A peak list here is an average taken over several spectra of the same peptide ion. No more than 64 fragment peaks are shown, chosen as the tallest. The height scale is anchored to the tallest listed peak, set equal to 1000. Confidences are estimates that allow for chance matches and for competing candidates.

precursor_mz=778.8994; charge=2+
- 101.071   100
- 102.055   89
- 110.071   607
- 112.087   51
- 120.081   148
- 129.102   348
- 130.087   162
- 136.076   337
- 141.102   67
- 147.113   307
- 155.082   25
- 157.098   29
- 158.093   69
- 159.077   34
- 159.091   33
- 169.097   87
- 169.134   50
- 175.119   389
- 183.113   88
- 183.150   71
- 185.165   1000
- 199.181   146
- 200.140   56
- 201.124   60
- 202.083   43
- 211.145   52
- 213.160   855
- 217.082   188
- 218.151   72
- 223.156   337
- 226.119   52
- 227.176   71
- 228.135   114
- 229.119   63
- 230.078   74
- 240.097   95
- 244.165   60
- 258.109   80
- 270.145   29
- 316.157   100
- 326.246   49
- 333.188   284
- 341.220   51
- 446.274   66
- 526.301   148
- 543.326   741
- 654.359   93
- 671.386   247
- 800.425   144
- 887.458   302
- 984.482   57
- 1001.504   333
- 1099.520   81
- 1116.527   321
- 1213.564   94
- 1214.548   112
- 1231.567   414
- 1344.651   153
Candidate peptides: {"VLLN[+0.9840]N[+0.9840]NSEQPIGTR": "confident"}
Molecular formula: C65H109N19O25
Theoretical neutral mass: 1555.7842 Da
Explained intensity: 67%
Protein: Large ribosomal subunit protein uL14 (rplN, P0ADY3)
Taxon: Escherichia coli
Peaks accounted for:
- 101.071: imm Q
- 102.055: imm E
- 112.087: imm R-17
- 158.093: y1-17
- 159.077: int(GT)
- 175.119: y1
- 183.150: int(PI-28)
- 185.165: a2
- 199.181: int(LL-28)
- 201.124: int(LN[+0.9840]-28)
- 202.083: int(NS)
- 211.145: int(PI)
- 213.160: b2
- 217.082: int(SE)
- 226.119: int(QP)
- 227.176: int(LL)
- 229.119: int(LN[+0.9840])
- 230.078: int(N[+0.9840]N)
- 240.097: int(EQ-18)
- 258.109: int(EQ)
- 326.246: b3
- 333.188: y3
- 446.274: y4
- 526.301: y5-17
- 543.326: y5
- 654.359: y6-17
- 671.386: y6
- 800.425: y7
- 887.458: y8
- 984.482: y9-17
- 1001.504: y9
- 1116.527: y10
- 1231.567: y11
- 1344.651: y12

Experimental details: Sample species: Escherichia coli. Fragmentation = HCD.